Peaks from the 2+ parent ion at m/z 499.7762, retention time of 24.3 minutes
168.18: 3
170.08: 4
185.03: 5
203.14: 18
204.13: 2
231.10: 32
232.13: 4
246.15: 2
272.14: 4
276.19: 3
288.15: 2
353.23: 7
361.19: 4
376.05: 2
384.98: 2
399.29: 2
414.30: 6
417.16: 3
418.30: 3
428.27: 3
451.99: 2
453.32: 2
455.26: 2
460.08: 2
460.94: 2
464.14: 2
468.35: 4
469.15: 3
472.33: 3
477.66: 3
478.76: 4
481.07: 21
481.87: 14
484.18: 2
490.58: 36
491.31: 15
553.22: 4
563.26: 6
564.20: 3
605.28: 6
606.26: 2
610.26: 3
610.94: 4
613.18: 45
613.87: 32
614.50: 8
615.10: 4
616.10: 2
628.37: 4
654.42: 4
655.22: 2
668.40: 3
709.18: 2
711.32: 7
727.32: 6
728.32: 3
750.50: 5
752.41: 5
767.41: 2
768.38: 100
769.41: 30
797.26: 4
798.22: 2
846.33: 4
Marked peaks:
  768.38 y_8
  490.58 precursor-H2O++
  231.10 b_2
  769.41 y_8 isotope
  203.14 a_2
  353.23 y_3
  711.32 y_7
  750.50 y_8-H2O
  654.42 y_6
  846.33 b_9
  288.15 b_3
Best candidate: TEGGTTVTVK(+6) [high]
Modified residues: a heavy SILAC label on K10 | Molecular formula: C35[13C]6H73N11O17 | Matched intensity: 46% | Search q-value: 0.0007 | Source protein: Myosin-1 (Myh1, Q5SX40) | Taxon: Mus musculus | Order taken from the database: T1-E2, T5-V7, T8-V9

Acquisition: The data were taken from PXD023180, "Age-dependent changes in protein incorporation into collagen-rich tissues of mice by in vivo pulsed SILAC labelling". The sample was taken from Mus musculus. The sample: treatment: pulsed SILAC heavy lysine diet. The digestion used trypsin. The fragmentation method was CID. Fragment masses are of low resolution, good to about 0.5 m/z.